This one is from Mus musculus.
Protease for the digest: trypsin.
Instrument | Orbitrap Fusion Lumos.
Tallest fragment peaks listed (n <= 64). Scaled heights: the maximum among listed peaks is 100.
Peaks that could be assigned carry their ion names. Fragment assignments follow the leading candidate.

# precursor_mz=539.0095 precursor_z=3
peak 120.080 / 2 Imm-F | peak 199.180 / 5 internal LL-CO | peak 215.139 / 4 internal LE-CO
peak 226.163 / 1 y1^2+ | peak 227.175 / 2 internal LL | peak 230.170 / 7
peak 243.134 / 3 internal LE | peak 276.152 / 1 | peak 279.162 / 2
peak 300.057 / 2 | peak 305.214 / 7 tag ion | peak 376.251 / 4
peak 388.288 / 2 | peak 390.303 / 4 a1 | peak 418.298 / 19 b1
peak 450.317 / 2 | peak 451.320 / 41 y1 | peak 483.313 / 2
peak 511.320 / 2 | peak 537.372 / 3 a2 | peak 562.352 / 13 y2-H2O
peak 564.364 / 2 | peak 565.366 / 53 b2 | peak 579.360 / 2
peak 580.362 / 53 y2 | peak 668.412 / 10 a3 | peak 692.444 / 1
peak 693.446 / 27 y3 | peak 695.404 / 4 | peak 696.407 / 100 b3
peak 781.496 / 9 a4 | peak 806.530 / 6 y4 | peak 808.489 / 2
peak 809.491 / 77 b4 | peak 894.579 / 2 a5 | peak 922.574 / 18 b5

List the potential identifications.
(+304.21)-LFMLLLEK(+304.21)
ID confidence: secure, 99%
Other contenders: none

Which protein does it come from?
DNA damage-binding protein 1 (Ddb1, Q3U1J4), residues 280 to 287.